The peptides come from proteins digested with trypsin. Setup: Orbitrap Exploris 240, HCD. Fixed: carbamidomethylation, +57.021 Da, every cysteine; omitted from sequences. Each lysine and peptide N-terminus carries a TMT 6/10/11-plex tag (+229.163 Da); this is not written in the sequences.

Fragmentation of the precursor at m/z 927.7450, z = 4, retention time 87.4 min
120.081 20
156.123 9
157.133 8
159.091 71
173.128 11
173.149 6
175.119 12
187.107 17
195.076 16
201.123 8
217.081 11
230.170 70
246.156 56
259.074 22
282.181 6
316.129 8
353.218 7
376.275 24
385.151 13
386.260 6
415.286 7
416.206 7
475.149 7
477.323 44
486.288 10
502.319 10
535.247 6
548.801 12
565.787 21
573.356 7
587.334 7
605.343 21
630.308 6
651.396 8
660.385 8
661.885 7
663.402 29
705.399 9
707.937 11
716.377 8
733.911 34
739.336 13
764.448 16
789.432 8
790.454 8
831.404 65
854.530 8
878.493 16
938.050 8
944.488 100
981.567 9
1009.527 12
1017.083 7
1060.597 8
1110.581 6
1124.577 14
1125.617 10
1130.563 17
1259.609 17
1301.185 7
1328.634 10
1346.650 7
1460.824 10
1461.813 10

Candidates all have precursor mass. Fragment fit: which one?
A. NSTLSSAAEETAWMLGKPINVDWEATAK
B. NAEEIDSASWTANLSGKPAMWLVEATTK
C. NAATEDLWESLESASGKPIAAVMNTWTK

Choice C, NAATEDLWESLESASGKPIAAVMNTWTK. Matched b and y ions by option: 1 for A, 2 for B and 20 for C.

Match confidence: 99%
Fragment ions: [(159.09, "imm W"), (173.13, "internal SL-CO"), (201.12, "internal SL"), (217.08, "internal ES"), (230.17, "tag ion"), (282.18, "internal PIA"), (316.13, "internal WE"), (353.22, "internal PIAA"), (376.28, "y1+"), (415.29, "internal GK"), (477.32, "y2+"), (486.29, "b3+"), (502.32, "internal SGK"), (573.36, "internal ASGK"), (587.33, "b4+"), (663.40, "y3+"), (716.38, "b5+"), (764.45, "y4+"), (831.40, "b6+"), (878.49, "y5+"), (938.05, "y13++"), (944.49, "b7+"), (981.57, "y14++"), (1009.53, "y6+"), (1017.08, "y15++"), (1060.60, "y16++"), (1124.58, "b17++"), (1130.56, "b8+"), (1259.61, "b9+"), (1328.63, "b10-H2O+"), (1346.65, "b10+"), (1460.82, "y11+")]